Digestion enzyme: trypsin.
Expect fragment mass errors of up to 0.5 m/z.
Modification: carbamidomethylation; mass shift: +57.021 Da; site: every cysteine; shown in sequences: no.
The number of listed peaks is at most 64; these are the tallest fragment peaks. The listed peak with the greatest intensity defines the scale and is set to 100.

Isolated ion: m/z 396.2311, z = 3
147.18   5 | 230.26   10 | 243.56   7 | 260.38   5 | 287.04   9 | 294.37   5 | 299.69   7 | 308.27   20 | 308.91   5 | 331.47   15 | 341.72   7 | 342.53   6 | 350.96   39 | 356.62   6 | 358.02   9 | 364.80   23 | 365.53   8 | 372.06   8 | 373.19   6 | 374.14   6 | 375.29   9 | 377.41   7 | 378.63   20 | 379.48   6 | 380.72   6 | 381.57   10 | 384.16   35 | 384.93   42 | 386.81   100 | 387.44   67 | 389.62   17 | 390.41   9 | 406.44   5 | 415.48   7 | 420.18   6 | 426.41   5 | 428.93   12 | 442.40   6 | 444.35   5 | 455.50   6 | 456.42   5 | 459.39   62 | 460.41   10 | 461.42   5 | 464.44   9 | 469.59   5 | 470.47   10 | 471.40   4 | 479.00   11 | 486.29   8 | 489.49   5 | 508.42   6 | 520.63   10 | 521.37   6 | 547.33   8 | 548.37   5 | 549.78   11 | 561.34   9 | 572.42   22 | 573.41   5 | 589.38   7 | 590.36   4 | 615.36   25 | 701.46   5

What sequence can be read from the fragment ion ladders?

The neutral mass calculated from the precursor m/z 396.2311 and charge 3+ is 1185.671 Da.

With water plus a proton (19.018) as the starting point, the y ladder from the C-terminus reads:
y1 147.18: +128.16 = K/Q
y2 260.38: +113.20 = L/I
y4 459.39: +199.01 = possibly A + K/Q
y5 572.42: +113.03 = L/I
y6 701.46: +129.04 = E
Whole peptide (MH+) minus the last y ion: 485.22 = residues not identified by this step

b ladder from the N-terminus, baseline proton = 1.007:
b2 230.26: +229.25 = possibly D + N, or K/Q + T
b4 486.29: +256.03 = possibly K/Q + K/Q
b5 615.36: +129.07 = E

What the steps support is [229.25 Da][256.03 Da]EL[199.01 Da]L(K/Q); they leave the rest open. L = Leu or Ile.

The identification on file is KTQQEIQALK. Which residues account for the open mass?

KT weighs 229.143, for the gap of 229.25.
QQ weighs 256.117, for the gap of 256.03.
QA weighs 199.096, for the gap of 199.01.
Its calculated mass is 1185.672 Da, and the precursor gives 1185.671.

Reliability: 99%
Peaks accounted for:
147.18: y1
230.26: b2
260.38: y2
287.04: y5^2
308.27: b5^2
350.96: y6^2
364.80: b6^2
415.48: y7^2
428.93: b7^2
459.39: y4
460.41: y4+i
464.44: b8^2
470.47: y8-H2O^2
486.29: b4
572.42: y5
573.41: y5+i
615.36: b5
701.46: y6